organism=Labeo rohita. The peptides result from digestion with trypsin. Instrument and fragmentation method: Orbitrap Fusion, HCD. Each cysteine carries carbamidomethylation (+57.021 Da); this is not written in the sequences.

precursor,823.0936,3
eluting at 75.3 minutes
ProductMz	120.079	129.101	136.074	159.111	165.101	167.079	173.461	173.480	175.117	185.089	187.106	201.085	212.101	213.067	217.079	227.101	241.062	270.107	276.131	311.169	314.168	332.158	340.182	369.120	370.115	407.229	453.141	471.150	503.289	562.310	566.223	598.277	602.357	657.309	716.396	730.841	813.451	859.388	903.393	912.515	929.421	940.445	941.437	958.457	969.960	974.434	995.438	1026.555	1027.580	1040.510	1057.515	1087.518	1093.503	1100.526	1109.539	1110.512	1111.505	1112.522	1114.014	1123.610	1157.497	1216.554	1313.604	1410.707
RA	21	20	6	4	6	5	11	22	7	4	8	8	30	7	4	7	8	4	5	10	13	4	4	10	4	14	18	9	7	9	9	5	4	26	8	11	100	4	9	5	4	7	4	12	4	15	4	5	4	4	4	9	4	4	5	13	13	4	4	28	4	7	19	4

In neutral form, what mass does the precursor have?
Take the m/z, subtract 1.00728, multiply what remains by 3, and you get 2466.259 Da.

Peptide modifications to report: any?
No modification to report.

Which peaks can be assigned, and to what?
y1 175.117
b2 201.085
internal PNV 311.169
b3 314.168
y7(2+) 407.229
y4 503.289
y10(2+) 562.310
y5 602.357
y6 716.396
y7 813.451
b8 859.388
y8 912.515
b9-H2O 940.445
b9-NH3 941.437
b9 958.457
y9 1026.555
b10 1057.515
y10 1123.610
y13 1410.707

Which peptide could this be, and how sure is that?
EALLGTCNVVATDPNVPNVQVTR (prob. 99%)

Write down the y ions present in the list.
y1, y4, y5, y6, y7, y8, y9, y10 and y13.